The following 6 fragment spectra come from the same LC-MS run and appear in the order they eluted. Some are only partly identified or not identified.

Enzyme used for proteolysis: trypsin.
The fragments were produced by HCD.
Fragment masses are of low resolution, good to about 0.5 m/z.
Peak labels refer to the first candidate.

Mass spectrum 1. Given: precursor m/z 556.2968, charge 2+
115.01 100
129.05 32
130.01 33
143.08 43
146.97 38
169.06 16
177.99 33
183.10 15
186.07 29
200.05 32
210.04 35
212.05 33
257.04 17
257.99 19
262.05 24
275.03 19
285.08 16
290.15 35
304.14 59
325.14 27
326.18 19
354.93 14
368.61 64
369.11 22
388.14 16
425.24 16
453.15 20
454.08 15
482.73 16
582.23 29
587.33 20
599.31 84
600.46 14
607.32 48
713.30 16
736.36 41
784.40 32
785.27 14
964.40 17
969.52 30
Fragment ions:
y_1 +K: 146.97
y_2 +Q: 275.03
y_3 +L: 388.14
y_5 +PN: 599.31
y_6 +N: 713.30
y_7 +A: 784.40
y_9 +GQ: 969.52
b_1 +(carb)-V: 143.08
b_2 +G: 200.05
y_1-18: 129.05
y_1-17: 130.01
y_2-18: 257.04
a_1: 115.01
a_6 or y_5-17: 582.23
y_5+i: 600.46
y_7+i: 785.27
Proposed peptides: {"(carb)-VGQANPNLQK": "leaning, 80%", "something unlisted": "doubtful, 20%"}
Measured neutral mass: 1110.579 Da

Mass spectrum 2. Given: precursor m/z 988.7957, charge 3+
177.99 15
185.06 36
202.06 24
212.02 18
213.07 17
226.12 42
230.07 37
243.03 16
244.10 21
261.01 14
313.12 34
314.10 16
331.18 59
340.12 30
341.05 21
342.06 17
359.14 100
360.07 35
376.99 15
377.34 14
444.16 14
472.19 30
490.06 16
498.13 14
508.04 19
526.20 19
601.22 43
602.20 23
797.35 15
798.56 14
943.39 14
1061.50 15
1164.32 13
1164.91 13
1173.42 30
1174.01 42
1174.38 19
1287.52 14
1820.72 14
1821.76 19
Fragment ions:
y_3 +PS(fo)K: 359.14
y_4 +L: 472.19
y_8: 943.39
y_11 +DDN: 1287.52
y_16: 1820.72
y_21^2: 1174.01
b_2 +QT: 230.07
b_3 +F: 376.99
b_4 +L: 490.06
y_2-18: 244.10
y_7-18: 797.35
b_2-18: 212.02
b_5-18: 601.22
a_2: 202.06
y_21-18^2 or y_21-17^2: 1164.91
y_3+i: 360.07
y_16+i: 1821.76
Proposed peptides: {"QTFLEPQNSVSSEETDDNKQNTLPS(fo)K": "doubtful, 20%", "QTFLEPQNSVSSEETDDNKQNT(fo)LPSK": "doubtful, 10%", "something unlisted": "leaning, 70%"}
Too few site-determining ions to place the modification firmly.
Measured neutral mass: 2963.365 Da

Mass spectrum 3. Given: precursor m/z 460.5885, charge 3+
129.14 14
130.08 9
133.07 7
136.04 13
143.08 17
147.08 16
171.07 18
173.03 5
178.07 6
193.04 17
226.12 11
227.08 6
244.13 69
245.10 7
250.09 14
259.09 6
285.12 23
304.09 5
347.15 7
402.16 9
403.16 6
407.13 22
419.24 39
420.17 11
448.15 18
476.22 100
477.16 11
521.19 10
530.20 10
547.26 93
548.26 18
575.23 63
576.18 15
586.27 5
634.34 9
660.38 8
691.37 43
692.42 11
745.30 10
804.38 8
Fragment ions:
y_1 +K: 147.08
y_2 +P: 244.13
y_3 +Y: 407.13
y_4 +N: 521.19
y_5 +L: 634.34
y_6 +G: 691.37
y_7 +L: 804.38
b_2 +RF: 304.09
b_3 +D: 419.24
b_4 +G: 476.22
b_5 +V: 575.23
b_7 +LG: 745.30
y_2-18: 226.12
b_3-17: 402.16
a_5: 547.26
a_1 or y_1-18: 129.14
imm. Y: 136.04
b_3+i: 420.17
b_4+i: 477.16
b_5+i: 576.18
y_6+i: 692.42
Proposed peptides: {"RFDGVLGLNYPK as its M+1 isotope": "confident, 99%"}
Elemental formula: C64H99N17O17 | Measured neutral mass: 1378.744 Da (M+1 peak) | Residues the ladder does not order: R1-F2

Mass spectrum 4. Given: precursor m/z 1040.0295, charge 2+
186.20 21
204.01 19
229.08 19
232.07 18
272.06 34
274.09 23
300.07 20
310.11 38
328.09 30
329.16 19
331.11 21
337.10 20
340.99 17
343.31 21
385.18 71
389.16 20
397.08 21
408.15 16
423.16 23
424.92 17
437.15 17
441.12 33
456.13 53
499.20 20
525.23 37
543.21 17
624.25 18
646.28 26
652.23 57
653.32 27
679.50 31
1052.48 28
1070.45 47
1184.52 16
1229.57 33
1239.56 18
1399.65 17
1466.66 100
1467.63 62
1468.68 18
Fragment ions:
y_2 +GR: 232.07
y_6: 646.28
y_10: 1070.45
y_11 +N: 1184.52
y_14 +PGQ: 1466.66
b_2 +VE: 229.08
b_3 +A: 300.07
b_5 +AQ: 499.20
y_10-18: 1052.48
a_3: 272.06
y_14+i: 1467.63
Proposed peptides: {"VEAAQLPGQNPIVDVAEDGR as its M+1 isotope": "fairly confident, 90%"}
Elemental formula: C88H144N26O32 | Measured neutral mass: 2078.044 Da (M+1 peak) | Residues the ladder does not order: V1-E2, A4-Q5, P7-Q9, P11-D14, V15-D18, G19-R20

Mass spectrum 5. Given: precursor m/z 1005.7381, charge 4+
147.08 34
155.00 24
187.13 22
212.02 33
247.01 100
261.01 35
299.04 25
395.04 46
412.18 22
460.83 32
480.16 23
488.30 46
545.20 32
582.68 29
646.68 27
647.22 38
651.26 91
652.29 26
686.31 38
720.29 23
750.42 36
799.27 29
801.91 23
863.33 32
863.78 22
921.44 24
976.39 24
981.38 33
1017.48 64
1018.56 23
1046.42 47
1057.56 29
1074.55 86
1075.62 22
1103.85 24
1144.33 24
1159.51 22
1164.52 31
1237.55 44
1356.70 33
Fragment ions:
y_1 +K: 147.08
y_2 +N: 261.01
y_5 +GVA: 488.30
y_6 +Y: 651.26
y_7 +V: 750.42
y_9^2 +GL: 460.83
y_10 +P: 1017.48
y_11 +G: 1074.55
y_12 +Y: 1237.55
y_18^2: 863.78
b_24^2: 1356.70
y_11-17: 1057.56
y_6+i: 652.29
y_10+i: 1018.56
y_11+i: 1075.62
Proposed peptides: {"YM(cam)GSHIPESPLQFYVNYPNSGSVSAYGPGLVYGVANK": "doubtful, 15%", "YMGSH(cam)IPESPLQFYVNYPNSGSVSAYGPGLVYGVANK": "doubtful, 15%", "something unlisted": "leaning, 70%"}
Too few site-determining ions to place the modification firmly.
Measured neutral mass: 4018.923 Da

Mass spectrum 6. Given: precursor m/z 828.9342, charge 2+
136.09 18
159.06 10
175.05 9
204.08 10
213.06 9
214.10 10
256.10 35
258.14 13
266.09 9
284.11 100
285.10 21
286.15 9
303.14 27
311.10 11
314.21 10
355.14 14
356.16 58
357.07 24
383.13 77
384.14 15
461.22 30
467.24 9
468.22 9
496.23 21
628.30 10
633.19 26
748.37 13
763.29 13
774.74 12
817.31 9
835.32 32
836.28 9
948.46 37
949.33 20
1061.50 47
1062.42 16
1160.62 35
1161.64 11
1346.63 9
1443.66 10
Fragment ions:
y_2 +GK: 204.08
y_3 +V: 303.14
y_5 +GT: 461.22
y_7 +GD: 633.19
y_8 +D: 748.37
y_9 +S: 835.32
y_10 +L: 948.46
y_11 +I: 1061.50
y_12 +V: 1160.62
y_13 +W: 1346.63
y_14 +P: 1443.66
b_2 +(carb)-AV: 214.10
b_3 +P: 311.10
y_9-18: 817.31
imm. W: 159.06
y_9+i: 836.28
y_10+i: 949.33
y_11+i: 1062.42
y_12+i: 1161.64
Proposed peptides: {"(carb)-AVPWVILSDGDGTVGK": "leaning, 75%", "something unlisted": "doubtful, 25%"}
Measured neutral mass: 1655.854 Da